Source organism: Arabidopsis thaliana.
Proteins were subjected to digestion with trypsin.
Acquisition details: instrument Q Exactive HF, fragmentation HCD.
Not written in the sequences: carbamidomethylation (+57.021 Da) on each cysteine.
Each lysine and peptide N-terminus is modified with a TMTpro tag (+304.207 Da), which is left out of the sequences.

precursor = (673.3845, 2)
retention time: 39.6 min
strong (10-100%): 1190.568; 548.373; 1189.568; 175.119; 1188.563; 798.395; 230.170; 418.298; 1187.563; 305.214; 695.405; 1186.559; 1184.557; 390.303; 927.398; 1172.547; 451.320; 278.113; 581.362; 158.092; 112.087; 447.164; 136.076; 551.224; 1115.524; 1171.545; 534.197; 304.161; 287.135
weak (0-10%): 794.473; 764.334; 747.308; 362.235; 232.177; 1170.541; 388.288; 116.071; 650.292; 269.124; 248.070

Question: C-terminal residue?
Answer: Residue: lysine (K).

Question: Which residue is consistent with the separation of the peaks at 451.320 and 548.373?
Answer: Spacing 97.053 -> proline (P), residue mass 97.053.

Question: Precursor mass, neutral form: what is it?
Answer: Evaluating 2 × (m/z − 1.00728) gives 1344.754 Da.

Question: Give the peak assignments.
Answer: y2 (548.373); b5 (798.395); cleaved tag (305.214); y1 (451.320); b1 (362.235)

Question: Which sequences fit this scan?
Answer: GSSFDPK, 0.90
Probably co-isolated: IYNVSCER [z=2] - y1 (175.119); y2 (304.161); y4 (551.224); b2 (581.362); y5 (650.292); b3 (695.405); y6 (764.334); b4 (794.473); y7 (927.398)